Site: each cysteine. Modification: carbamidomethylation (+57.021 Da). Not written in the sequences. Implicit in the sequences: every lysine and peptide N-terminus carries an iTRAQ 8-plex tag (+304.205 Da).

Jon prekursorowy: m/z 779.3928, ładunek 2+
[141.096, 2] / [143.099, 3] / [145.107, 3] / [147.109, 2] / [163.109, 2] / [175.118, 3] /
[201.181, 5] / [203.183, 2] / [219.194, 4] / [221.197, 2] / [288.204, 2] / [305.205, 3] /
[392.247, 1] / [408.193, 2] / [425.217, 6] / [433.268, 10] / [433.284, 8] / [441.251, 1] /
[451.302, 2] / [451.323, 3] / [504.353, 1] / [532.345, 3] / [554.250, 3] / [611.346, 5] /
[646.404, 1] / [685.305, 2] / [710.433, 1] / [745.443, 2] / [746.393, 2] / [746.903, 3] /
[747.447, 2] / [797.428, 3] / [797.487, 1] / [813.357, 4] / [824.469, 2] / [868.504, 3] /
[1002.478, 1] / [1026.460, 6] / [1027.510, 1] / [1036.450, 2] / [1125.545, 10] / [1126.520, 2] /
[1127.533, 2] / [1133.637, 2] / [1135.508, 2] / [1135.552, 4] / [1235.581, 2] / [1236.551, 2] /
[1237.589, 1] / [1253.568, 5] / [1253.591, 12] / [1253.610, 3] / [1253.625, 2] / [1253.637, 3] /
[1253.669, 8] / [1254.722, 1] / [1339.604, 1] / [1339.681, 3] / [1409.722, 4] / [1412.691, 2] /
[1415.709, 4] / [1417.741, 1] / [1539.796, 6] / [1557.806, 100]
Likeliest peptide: QVNVQMEYSR, 99%
Mass error: -13.7 ppm; Intensity explained: 51%; Residues the ladder does not order: N3-V4, Y8-S9
Fragment matches: 175.118 = y1; 425.217 = y3; 554.250 = y4; 685.305 = y5; 813.357 = y6; 1026.460 = y8; 1125.545 = y9; 433.268 = b1; 532.345 = b2; 745.443 = b4; 408.193 = y3-NH3; 504.353 = a2; 1557.806 = parent

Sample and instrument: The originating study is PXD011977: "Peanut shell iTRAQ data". Species of origin: Arachis hypogaea. Recorded for this sample: run type: fraction series; material: shell; extract: high-pH reversed-phase peptide fraction; itraq channels: mixed treatment conditions. Enzyme used for proteolysis: trypsin. Instrument = TripleTOF 5600.